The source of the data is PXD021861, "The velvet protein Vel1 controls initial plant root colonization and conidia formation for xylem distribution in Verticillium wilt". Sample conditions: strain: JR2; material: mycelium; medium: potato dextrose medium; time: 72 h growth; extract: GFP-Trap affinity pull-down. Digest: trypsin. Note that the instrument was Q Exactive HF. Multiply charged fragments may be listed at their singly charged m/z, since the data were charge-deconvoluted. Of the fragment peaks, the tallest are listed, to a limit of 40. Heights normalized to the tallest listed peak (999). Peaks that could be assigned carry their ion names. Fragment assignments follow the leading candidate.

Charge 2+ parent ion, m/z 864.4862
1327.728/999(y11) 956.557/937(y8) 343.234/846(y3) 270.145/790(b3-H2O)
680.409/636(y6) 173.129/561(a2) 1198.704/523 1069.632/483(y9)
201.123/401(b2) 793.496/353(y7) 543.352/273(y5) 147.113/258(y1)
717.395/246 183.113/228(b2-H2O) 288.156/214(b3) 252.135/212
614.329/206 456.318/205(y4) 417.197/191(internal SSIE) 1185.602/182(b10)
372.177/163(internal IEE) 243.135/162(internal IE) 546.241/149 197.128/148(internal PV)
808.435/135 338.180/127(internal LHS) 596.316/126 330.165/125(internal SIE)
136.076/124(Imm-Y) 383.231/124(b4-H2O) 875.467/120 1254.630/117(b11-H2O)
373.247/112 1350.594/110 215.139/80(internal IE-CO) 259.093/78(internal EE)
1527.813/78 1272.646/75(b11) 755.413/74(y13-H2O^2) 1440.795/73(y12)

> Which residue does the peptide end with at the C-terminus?
Lysine (K).

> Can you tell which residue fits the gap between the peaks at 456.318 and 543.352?
The separation is 87.034, consistent with serine (S) at residue mass 87.032.

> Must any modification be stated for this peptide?
No, none to report.

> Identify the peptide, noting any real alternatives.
{"ISSIEEIYLHSLPVK": "almost certain"}